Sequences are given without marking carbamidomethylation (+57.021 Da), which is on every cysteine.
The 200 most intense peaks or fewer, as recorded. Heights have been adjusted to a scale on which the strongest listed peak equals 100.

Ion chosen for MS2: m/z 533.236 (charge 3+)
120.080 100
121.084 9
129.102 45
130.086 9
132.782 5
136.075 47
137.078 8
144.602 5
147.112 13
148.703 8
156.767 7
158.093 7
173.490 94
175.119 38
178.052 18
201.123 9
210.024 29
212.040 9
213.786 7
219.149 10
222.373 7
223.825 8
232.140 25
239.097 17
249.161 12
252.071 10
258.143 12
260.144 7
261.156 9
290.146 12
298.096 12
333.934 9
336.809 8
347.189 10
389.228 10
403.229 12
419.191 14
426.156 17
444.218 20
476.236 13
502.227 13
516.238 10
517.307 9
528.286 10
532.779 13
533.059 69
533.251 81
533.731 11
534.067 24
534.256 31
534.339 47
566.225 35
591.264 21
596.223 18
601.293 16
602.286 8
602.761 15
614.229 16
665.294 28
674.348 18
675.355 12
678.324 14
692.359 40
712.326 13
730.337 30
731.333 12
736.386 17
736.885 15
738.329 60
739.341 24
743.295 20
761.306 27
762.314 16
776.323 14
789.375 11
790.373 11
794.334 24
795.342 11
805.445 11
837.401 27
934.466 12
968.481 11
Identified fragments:
m/z 120.080: imm(F)
m/z 121.084: imm(F) isotope
m/z 129.102: y1-H2O
m/z 130.086: y1-NH3
m/z 147.112: y1
m/z 258.143: y2-H2O
m/z 298.096: b2
m/z 347.189: y3
m/z 426.156: b3
m/z 476.236: y4
m/z 591.264: y5
m/z 596.223: b5-H2O
m/z 614.229: b5
m/z 738.329: y6
m/z 743.295: b6-H2O
m/z 761.306: b6
m/z 762.314: b6 isotope
m/z 837.401: y7
Best hit: CHQSTFVFDEAEK (confident)
PTMs: only the fixed ones
Molecular formula: C69H100N18O24S
Theoretical neutral mass: 1596.6879 Da
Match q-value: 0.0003
Protein's organism: Mus musculus
Order not shown by the fragments: C1-H2, S4-T5, A11-E12

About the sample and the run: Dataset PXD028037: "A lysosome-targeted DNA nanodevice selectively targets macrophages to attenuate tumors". The sample was obtained from Mus musculus. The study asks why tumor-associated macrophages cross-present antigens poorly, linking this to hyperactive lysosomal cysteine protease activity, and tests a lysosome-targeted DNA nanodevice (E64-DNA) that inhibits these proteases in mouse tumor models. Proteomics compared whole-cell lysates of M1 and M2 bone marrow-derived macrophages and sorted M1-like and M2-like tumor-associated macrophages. Digest: trypsin. Spectra were acquired by HCD fragmentation; the instrument was Orbitrap Fusion Lumos.